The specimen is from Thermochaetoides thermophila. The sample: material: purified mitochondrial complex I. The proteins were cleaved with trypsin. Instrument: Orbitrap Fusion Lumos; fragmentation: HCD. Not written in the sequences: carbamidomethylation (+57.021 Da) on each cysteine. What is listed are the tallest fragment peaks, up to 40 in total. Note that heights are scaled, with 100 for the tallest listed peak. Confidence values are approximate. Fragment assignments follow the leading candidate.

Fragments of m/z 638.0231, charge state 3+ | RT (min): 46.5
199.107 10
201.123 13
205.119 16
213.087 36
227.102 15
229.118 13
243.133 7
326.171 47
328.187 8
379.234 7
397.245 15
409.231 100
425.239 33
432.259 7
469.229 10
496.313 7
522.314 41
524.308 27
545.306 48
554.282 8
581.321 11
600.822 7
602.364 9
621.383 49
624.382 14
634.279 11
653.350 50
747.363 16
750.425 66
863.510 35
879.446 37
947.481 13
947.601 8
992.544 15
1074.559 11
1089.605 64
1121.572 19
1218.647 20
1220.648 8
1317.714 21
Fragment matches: 409.231 is y3 +PHR; 205.119 is y3++; 522.314 is y4 +L; 621.383 is y5 +V; 750.425 is y6 +E; 863.510 is y7 +I; 432.259 is y7++; 992.544 is y8 +E; 1089.605 is y9 +P; 545.306 is y9++; 1218.647 is y10 +E; 1317.714 is y11 +V; 581.321 is y15+++; 600.822 is y10-H2O++; 199.107 is internal EP-CO; 201.123 is internal DL-CO; 213.087 is internal PD; 227.102 is internal EP; 229.118 is internal DL; 243.133 is internal EI; 326.171 is internal IPD; 328.187 is internal DLV; 425.239 is internal PDLV; 469.229 is internal EPEI; 524.308 is internal PDLVV; 653.350 is internal PDLVVE
Best candidate: GIPDLVVEPEIEVLPHR
Match confidence: high
Chemical formula: C87H142N22O26
Theoretical neutral mass: 1911.0466 Da
Precursor mass error: +0.5 ppm
Share of listed intensity explained: 81%
Cleavages seen: 10 of 16
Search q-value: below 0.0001
Observed mass: 1911.047 Da